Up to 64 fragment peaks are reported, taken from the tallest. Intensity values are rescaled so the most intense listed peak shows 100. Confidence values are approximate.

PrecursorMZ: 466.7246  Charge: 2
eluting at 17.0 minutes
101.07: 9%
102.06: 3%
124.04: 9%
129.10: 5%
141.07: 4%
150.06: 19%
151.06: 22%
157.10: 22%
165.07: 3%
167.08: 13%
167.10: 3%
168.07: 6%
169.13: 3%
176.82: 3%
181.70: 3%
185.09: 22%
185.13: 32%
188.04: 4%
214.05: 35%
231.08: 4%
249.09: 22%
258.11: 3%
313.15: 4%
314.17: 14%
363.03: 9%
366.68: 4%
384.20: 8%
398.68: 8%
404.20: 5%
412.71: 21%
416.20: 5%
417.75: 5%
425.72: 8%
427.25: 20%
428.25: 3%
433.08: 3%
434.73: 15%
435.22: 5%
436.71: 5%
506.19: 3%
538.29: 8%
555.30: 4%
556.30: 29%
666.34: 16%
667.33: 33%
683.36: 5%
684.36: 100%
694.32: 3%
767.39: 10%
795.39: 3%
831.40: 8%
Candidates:
  TM[Oxidation]QEIER[Label:13C(6)15N(4)] (99%)
PTMs: oxidation on M2 and a heavy SILAC label on R7
Precursor error: +4.1 ppm
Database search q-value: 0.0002
Species: Homo sapiens
Residues whose order the peaks leave open: none
Fragment ions: {"185.13": "y1+ +R[Label:13C(6)15N(4)]", "314.17": "y2+ +E", "427.25": "y3+ +I", "556.30": "y4+ +E", "684.36": "y5+ +Q", "831.40": "y6+ +M[Oxidation]", "416.20": "y6++", "249.09": "b2+ +TM[Oxidation]", "506.19": "b4+ +QE", "538.29": "y4-H2O+", "666.34": "y5-H2O+", "667.33": "y5-NH3+", "767.39": "y6-CH4SO+", "384.20": "y6-CH4SO++", "185.09": "b2-CH4SO+", "231.08": "b2-H2O+", "313.15": "b3-CH4SO+", "434.73": "p-CH4SO++", "258.11": "internal QE", "101.07": "imm Q", "102.06": "imm E"}

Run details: Source organism: Homo sapiens. Sample conditions: strain: HAP1; material: cells; dose: 5 µM; time: 4 hours; extract: diGly (ubiquitin remnant) peptide enrichment. Cleaved with trypsin. Spectra were recorded on Q Exactive Plus using HCD fragmentation.